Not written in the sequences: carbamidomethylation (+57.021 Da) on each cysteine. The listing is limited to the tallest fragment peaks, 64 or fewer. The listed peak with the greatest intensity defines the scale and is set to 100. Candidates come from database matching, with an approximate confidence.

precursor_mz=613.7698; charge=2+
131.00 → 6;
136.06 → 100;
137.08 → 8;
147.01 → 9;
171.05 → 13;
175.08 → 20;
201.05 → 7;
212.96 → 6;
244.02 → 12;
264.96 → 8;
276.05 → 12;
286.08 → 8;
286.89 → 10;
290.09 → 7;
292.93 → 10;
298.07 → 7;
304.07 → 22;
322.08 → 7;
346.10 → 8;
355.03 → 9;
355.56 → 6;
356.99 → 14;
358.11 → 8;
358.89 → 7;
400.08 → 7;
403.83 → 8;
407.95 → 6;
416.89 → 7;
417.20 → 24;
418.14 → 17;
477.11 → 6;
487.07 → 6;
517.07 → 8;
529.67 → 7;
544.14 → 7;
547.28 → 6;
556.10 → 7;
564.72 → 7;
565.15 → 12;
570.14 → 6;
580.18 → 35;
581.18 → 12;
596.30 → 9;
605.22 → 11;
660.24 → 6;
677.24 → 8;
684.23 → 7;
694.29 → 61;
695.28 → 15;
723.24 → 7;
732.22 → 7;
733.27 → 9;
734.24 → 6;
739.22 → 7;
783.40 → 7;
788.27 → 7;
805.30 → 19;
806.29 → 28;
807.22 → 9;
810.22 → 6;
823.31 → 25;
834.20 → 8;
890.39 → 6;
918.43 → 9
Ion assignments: 175.08: y1; 304.07: y2; 417.20: y3; 580.18: y4; 694.29: y5; 823.31: y6; 810.22: b6; 286.08: y2-H2O; 400.08: y3-NH3; 677.24: y5-NH3; 805.30: y6-H2O; 806.29: y6-NH3; 212.96: a2; 136.06: imm(Y); 581.18: y4+i; 695.28: y5+i; 807.22: y6-NH3+i
Candidate: (-17.03)-QEYENYIER (prob. 99%)
PTMs: cyclisation to pyroglutamate on the N-terminus | Theoretical neutral mass: 1225.5251 Da | Precursor mass error: -0.1 ppm | From protein: Protein translocase subunit SecA (secA, Q10VW7) | Protein's organism: Trichodesmium erythraeum | Neutral mass: 1225.525 Da | Order not fixed by the main ion series: Q1-Y3

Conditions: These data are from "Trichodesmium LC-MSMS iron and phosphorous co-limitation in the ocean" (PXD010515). This one is from Trichodesmium erythraeum IMS101. The sample: strain: IMS101. The protease here was trypsin. Spectrometer: Orbitrap Fusion. Fragment tolerance: 0.5 m/z.